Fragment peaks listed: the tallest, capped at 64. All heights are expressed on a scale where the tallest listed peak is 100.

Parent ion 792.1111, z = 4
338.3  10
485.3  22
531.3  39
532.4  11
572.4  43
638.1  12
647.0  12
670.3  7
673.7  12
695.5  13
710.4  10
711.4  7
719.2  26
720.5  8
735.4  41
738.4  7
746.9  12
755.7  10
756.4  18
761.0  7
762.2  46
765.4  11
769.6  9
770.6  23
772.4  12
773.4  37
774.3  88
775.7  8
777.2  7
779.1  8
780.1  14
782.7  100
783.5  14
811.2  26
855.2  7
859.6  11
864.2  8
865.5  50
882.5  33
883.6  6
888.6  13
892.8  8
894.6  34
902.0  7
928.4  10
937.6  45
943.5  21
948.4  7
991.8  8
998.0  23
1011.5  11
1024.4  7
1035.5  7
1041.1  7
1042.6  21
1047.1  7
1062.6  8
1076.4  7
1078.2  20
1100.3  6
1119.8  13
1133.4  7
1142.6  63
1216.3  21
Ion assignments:
ion	m/z
y2	338.3
y3	485.3
y4	572.4
b13^2	647.0
b20^3	695.5
b21^3	719.2
y11^2	720.5
y5	735.4
b15^2 or y18^3	746.9
b22^3	762.2
b8 or y19^3	770.6
b16-H2O^2	773.4
b16^2	782.7
b23^3	811.2
b17^2	864.2
y6	882.5
y6 isotope	883.6
b25^3	894.6
y14^2	902.0
b10 or y15-H2O^2	928.4
y15^2	937.6
b26^3	943.5
b27^3	998.0
y7	1011.5
b20^2	1042.6
y17^2	1076.4
b21^2	1078.2
y18^2	1119.8
b22^2	1142.6
b23^2	1216.3
Candidates, best first:
1. IRGEGDAASASNYAEAYNKDAEFYSFYR, confident
Modifications: none
Formula: C140H197N37O48
Error: +1.3 ppm
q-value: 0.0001

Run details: Species in the dataset: Bathymodiolus thermophilus and Bathymodiolus azoricus. Conditions of this sample: material: gill tissue. Proteolysis: trypsin. Fragment tolerance: 0.5 m/z.